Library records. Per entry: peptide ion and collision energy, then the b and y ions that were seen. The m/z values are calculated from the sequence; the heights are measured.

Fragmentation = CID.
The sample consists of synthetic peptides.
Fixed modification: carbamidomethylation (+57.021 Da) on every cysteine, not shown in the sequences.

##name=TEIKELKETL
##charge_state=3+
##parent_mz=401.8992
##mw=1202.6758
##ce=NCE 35
#Mass	intensity	label
132.102	25	y1
231.098	168	b2
233.150	10	y2
236.642	4	b4++
245.647	1	y4++
301.163	11	b5++
302.189	7	y5++
344.182	21	b3
362.192	5	y3
421.753	15	b7++
430.758	43	y7++
472.277	6	b4
486.274	17	b8++
487.300	1000	y8++
490.287	32	y4
536.798	131	b9++
551.821	159	y9++
601.319	9	b5
603.371	18	y5
714.403	22	b6
732.414	28	y6
842.498	20	b7
860.509	2	y7
971.541	1	b8

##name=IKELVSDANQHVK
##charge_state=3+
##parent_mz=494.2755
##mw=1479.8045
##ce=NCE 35
#Mass	intensity	label
147.113	33	y1
186.118	13	b3++
192.124	1	y3++
242.186	139	b2
246.181	69	y2
256.153	21	y4++
292.194	11	b5++
313.174	38	y5++
335.710	8	b6++
348.693	260	y6++
371.229	91	b3
383.240	72	y3
393.224	36	b7++
406.206	78	y7++
428.742	22	b8++
449.723	298	y8++
484.313	143	b4
485.764	158	b9++
499.257	60	y9++
511.299	47	y4
555.799	274	y10++
583.381	96	b5
618.323	176	b11++
620.320	1000	y11++
625.342	162	y5
667.857	280	b12++
670.413	44	b6
684.367	311	y12++
696.379	112	y6
785.440	120	b7
811.406	76	y7
856.477	15	b8
898.438	182	y8
970.520	7	b9
997.506	36	y9
1098.579	3	b10
1110.590	4	y10
1239.633	1	y11

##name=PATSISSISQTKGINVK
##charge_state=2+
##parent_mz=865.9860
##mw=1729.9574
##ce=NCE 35
#Mass	intensity	label
246.181	13	y2
270.145	69	b3
357.177	97	b4
360.224	163	y3
444.269	28	y8++
470.261	133	b5
473.308	48	y4
530.330	464	y5
544.327	15	y10++
557.293	111	b6
601.325	15	b12++
629.836	41	b13++
631.359	54	y12++
644.325	60	b7
658.425	190	y6
686.378	43	b14++
687.901	75	y13++
731.417	147	y14++
743.399	129	b15++
757.409	97	b8
759.472	306	y7
781.941	401	y15++
792.933	226	b16++
817.460	106	y16++
844.441	81	b9
887.531	116	y8
972.500	65	b10
974.563	1000	y9
1073.547	91	b11
1087.647	284	y10
1174.679	422	y11
1201.642	236	b12
1258.664	62	b13
1261.711	975	y12
1371.748	333	b14
1374.795	96	y13
1461.827	71	y14
1485.791	112	b15
1562.875	19	y15
1584.859	31	b16
1633.912	19	y16

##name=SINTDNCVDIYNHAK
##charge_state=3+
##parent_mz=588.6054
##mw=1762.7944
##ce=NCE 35
#Mass	intensity	label
178.108	1	y3++
201.123	114	b2
218.150	2	y2
235.130	1	y4++
315.166	18	b3
316.661	5	y5++
355.209	3	y3
373.203	12	y6++
416.214	17	b4
430.717	8	y7++
469.252	9	y4
480.251	5	y8++
531.241	11	b5
560.266	30	y9++
617.288	53	y10++
632.315	22	y5
645.284	3	b6
674.801	112	y11++
725.325	244	y12++
745.399	15	y6
773.833	486	b13++
782.346	1000	y13++
805.315	7	b7
838.888	2	y14++
860.426	23	y7
904.383	2	b8
959.495	3	y8
1019.410	4	b9
1119.525	1	y9
1132.494	1	b10
1233.568	1	y10
1348.595	1	y11